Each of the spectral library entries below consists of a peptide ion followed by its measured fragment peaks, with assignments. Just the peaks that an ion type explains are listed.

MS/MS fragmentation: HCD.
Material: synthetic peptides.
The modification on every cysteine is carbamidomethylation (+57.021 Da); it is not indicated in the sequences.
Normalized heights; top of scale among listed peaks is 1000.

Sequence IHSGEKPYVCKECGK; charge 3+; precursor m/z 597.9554
129.10(175) "y1-H2O"
204.13(61) "y2"
223.16(148) "a2"
251.15(859) "b2"
338.18(96) "b3"
364.16(79) "y3"
560.26(538) "y14³⁺"
570.76(90) "y9²⁺"
586.28(144) "b10²⁺"
591.95(632) "precursor-H2O³⁺"
621.30(40) "y5"
727.84(102) "y12²⁺"
762.35(52) "y13-H2O²⁺"
762.85(67) "y13-NH3²⁺"
763.32(47) "y6-H2O"
771.36(1000) "y13²⁺"
781.34(41) "y6"
1140.53(56) "y9"
ID confidence: confident, 99%